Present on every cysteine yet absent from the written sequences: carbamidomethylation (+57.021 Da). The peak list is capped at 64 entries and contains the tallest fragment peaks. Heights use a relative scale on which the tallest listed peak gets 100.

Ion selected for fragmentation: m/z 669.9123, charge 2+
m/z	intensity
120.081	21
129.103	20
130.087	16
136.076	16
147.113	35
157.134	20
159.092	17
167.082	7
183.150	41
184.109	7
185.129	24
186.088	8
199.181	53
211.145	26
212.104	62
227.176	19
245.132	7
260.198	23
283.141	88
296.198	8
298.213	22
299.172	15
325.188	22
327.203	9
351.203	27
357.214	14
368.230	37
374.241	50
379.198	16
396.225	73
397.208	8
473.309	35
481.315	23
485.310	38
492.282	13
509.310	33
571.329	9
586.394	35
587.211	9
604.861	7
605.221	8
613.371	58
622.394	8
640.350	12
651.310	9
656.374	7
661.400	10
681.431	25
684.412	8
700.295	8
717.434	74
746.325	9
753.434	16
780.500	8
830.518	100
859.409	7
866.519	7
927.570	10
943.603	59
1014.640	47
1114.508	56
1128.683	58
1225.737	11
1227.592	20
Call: LPNALLMLVNLK (very strong, 99%)
Mods: none; Formula: C62H111N15O15S; Precursor error: -0.3 ppm; Explained intensity: 80%; Backbone bonds with an ion: 11 of 11; From protein: Protein ABHD13 (ABHD13, Q7L211); Protein positions: 131-142; Organism: Homo sapiens; Precursor neutral mass: 1337.810 Da; Stretches of unproven order: none
Fragment ions: y1-H2O = 129.103; y1-NH3 = 130.087; y1 = 147.113; int(AL-CO) = 157.134; a2 = 183.150; int(PN-CO) = 184.109; int(AL) = 185.129; int(NA) = 186.088; int(LL-CO) = 199.181; b2 = 211.145; int(PN) = 212.104; int(LL) = 227.176; int(LM) = 245.132; y2 = 260.198; int(PNA) = 283.141; int(ALL) = 298.213; int(NAL) = 299.172; b3 = 325.188; int(LVN) = 327.203; y3-NH3 = 357.214; a4 = 368.230; y3 = 374.241; b4-NH3 = 379.198; b4 = 396.225; y4 = 473.309; a5 = 481.315; b5-NH3 = 492.282; b5 = 509.310; y5 = 586.394; y11-NH3^2 = 604.861; y11^2 = 613.371; b6 = 622.394; int(PNALLM) = 640.350; parent-NH3^2 = 661.400; y6 = 717.434; b7 = 753.434; y7 = 830.518; b8 = 866.519; y8 = 943.603; y9 = 1014.640; y10 = 1128.683; y11 = 1225.737

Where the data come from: The specimen is from Homo sapiens. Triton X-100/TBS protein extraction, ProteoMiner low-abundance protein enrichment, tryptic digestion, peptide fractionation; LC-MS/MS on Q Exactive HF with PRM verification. The sample: material: bladder tissue; method: LC-MS/MS, Q Exactive HF. The enzyme used for digestion was trypsin. Fragmentation used: HCD.